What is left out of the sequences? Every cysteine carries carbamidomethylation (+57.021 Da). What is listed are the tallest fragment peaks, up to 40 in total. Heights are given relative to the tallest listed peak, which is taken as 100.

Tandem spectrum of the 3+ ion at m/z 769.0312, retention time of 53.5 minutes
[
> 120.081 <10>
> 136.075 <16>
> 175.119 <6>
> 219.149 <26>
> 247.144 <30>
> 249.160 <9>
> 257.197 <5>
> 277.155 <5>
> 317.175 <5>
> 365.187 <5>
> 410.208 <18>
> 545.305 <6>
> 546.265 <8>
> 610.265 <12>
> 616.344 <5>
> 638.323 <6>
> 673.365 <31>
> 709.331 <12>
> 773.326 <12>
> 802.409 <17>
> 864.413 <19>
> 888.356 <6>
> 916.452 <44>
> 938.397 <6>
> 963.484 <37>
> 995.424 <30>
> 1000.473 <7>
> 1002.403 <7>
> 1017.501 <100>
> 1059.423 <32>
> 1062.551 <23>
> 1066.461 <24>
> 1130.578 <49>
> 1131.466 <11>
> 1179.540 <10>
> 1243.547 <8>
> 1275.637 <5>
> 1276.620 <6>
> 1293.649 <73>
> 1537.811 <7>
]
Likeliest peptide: YKEDGTGLVVLAGNDYGM(+15.99)GSSR (confidence 90%)
Elemental formula: C97H153N27O36S
Theoretical neutral mass: 2304.0692 Da
Explained intensity: 36%
Bonds covered: 9 of 21
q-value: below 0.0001
Protein: Aconitate hydratase A (acnA, P63433)
Protein's organism: Staphylococcus aureus
Precursor neutral mass: 2304.072 Da
Peak labels: 136.075: Imm-Y | 175.119: y1 | 546.265: y6-CH4SO | 610.265: y6 | 709.331: y7-CH4SO | 773.326: y7 | 864.413: b8 | 888.356: y8 | 938.397: y9-CH4SO | 963.484: b9 | 995.424: y10-CH4SO | 1002.403: y9 | 1059.423: y10 | 1062.551: b10 | 1066.461: y11-CH4SO | 1179.540: y12-CH4SO | 1243.547: y12

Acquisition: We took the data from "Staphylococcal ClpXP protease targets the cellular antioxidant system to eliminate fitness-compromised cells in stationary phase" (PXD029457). Species of origin: Staphylococcus aureus. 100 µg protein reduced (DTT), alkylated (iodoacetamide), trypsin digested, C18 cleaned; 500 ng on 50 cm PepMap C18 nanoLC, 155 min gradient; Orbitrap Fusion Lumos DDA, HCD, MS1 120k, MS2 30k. The sample was digested using trypsin. Run on Orbitrap Fusion Lumos.